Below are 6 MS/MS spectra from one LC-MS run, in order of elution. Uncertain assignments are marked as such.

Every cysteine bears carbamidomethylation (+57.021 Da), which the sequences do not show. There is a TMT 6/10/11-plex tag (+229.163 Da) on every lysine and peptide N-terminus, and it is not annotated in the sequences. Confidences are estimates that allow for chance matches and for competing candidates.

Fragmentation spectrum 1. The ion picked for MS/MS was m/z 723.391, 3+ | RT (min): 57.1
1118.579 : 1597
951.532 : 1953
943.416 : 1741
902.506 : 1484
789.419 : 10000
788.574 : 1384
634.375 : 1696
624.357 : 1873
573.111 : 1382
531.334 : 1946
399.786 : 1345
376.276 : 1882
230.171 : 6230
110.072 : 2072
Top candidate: TVTEEITDVDLVHAQLR (confidence 90%)
Cleavage: one end was not made by the enzyme
Order not shown by the fragments: T1-T3, T7-D8, D10-V12, H13-R17
What each peak is: 110.072 imm(H), 230.171 tag ion, 531.334 b3, 624.357 y5, 789.419 b5, 902.506 b6, 951.532 y8, 1118.579 b8

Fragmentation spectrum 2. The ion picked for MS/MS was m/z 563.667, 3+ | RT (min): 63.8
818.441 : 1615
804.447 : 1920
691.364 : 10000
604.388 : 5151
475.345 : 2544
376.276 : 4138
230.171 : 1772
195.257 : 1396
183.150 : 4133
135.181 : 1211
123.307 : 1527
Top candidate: FNAEIAPIEVK (confidence 99%)
Cleavage: one end was not made by the enzyme
Order not shown by the fragments: F1-E4, A6-I8
What each peak is: 230.171 tag ion, 376.276 y1, 475.345 y2, 604.388 y3, 691.364 b4, 804.447 b5

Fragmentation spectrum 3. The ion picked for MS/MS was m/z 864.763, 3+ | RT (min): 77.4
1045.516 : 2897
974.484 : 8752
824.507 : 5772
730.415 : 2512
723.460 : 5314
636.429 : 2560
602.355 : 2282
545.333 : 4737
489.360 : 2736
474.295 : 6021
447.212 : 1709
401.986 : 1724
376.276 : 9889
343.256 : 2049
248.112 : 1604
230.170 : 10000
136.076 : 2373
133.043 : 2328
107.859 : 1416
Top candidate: LMAGQEDAN[Deamidated]GCINYTSFIK selected as M+1 (confidence 80%); or LMAGQEDANGCIN[Deamidated]YTSFIK selected as M+1 (confidence 10%)
What each peak is for the leading candidate: 133.043 imm(C(cam)), 136.076 imm(Y), 230.170 tag ion, 343.256 b1, 376.276 y1, 474.295 b2, 489.360 y2, 545.333 b3, 602.355 b4, 636.429 y3, 723.460 y4, 730.415 b5, 824.507 y5, 974.484 b7, 1045.516 b8

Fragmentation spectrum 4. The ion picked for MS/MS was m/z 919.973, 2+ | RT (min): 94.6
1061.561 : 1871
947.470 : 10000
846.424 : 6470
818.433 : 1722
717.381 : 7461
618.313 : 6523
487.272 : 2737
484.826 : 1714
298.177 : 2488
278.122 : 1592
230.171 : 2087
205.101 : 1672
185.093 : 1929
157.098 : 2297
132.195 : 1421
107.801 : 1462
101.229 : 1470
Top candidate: AGEMVETLTVGGTTMI (confidence 90%)
Cleavage: one end was not made by the enzyme
Order not shown by the fragments: A1-E3, L8-I16
What each peak is: 157.098 int VG, 230.171 tag ion, 487.272 b3, 618.313 b4, 717.381 b5, 818.433 a6, 846.424 b6, 947.470 b7

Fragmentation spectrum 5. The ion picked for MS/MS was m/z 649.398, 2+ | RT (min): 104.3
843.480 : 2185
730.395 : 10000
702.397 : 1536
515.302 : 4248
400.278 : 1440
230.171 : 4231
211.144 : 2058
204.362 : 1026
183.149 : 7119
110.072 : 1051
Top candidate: AVDSQLLPLI (confidence 75%)
What each peak is: 183.149 int LP-28, 211.144 int LP, 230.171 tag ion, 400.278 b2, 515.302 b3, 702.397 a5, 730.395 b5, 843.480 b6

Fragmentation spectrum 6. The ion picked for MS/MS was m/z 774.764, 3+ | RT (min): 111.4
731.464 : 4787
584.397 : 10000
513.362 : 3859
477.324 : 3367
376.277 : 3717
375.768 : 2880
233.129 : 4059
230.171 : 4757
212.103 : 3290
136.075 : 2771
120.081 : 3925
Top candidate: LGLAFPNLPYLEDGDTK selected as M+1 (confidence 90%)
Order not shown by the fragments: L1-L3, P6-D15
What each peak is: 120.081 imm(F), 136.075 imm(Y), 212.103 int PN, 230.171 tag ion, 376.277 y1, 477.324 y2, 513.362 b3, 584.397 b4, 731.464 b5

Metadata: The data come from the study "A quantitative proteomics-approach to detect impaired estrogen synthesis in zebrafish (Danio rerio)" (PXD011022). The sample originates from Danio rerio. Sample details: material: liver; time: 21 days exposure. enzyme=trypsin. The experiment used Q Exactive as its mass spectrometer.